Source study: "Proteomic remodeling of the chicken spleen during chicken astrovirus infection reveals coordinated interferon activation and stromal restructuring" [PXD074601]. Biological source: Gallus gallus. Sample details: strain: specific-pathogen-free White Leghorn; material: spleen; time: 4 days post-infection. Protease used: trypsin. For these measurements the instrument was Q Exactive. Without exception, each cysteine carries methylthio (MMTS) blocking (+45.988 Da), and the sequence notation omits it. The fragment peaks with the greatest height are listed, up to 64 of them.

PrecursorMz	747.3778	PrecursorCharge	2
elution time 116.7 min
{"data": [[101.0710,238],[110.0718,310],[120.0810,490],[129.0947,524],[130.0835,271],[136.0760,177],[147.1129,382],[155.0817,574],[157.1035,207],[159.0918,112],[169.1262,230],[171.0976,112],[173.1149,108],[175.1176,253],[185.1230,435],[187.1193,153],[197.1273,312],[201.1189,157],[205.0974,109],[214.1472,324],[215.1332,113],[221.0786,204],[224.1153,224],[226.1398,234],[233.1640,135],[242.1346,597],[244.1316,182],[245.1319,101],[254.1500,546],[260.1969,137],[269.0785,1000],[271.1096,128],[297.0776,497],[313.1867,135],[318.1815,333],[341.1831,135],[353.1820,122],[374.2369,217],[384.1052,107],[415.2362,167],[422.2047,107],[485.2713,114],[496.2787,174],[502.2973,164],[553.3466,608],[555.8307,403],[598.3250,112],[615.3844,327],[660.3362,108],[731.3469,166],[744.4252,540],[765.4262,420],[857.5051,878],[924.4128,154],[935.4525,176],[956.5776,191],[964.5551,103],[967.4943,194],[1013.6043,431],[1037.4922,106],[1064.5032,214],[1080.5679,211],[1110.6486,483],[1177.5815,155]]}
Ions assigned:
ion	m/z
y1 +K	147.1129
y2 +I	260.1969
y3 +N	374.2369
y4 +Q	502.2973
y5 +I	615.3844
y6 +E	744.4252
y7 +I	857.5051
y8 +V	956.5776
y9 +G	1013.6043
y10 +P	1110.6486
y10 2+	555.8307
b2 +CF	297.0776
b3 +S	384.1052
y4-NH3	485.2713
a2	269.0785
internal PGV	254.1500
internal SPGV	341.1831
internal PGVIE	496.2787
imm(Q)	101.0710
imm(F)	120.0810
Shortlist: {"CFSPGVIEIQNIK": 0.99}
Modifications: only the fixed ones
Chemical formula: C66H108N16O19S2
Matched intensity: 43%
Backbone bonds with an ion: 11 of 12
Species: Gallus gallus
Neutral mass: 1492.741 Da